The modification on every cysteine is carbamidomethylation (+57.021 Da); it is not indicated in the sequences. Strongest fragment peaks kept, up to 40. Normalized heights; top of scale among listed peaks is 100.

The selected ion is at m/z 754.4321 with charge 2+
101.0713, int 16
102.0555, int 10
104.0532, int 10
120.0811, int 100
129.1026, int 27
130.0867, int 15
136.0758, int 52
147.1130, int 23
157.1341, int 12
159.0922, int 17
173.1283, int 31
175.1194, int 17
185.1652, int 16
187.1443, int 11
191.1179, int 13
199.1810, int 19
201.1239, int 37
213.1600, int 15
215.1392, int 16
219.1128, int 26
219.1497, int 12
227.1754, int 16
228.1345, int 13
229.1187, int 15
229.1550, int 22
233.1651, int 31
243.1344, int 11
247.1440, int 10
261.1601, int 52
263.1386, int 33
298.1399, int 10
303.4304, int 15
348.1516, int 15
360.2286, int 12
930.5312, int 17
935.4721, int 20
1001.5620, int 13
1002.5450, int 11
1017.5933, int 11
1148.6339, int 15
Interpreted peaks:
y1 +K	147.1130
y10	930.5312
y11 +A	1001.5620
y12 +F	1148.6339
b2 +IF	261.1601
b3 +V	360.2286
y1-H2O	129.1026
y1-NH3	130.0867
y2-NH3	229.1550
a2	233.1651
imm(E)	102.0555
imm(F)	120.0811
Best match: IFVFAGEGSGLALVK
Confidence: fairly confident
Calculated monoisotopic mass: 1506.8446 Da
Mass error: +3.3 ppm
Share of listed intensity explained: 40%
Cleavages seen: 5 of 14
Cleavage: one end was not made by the enzyme

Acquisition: The protease used was trypsin. Fragmentation was carried out by HCD.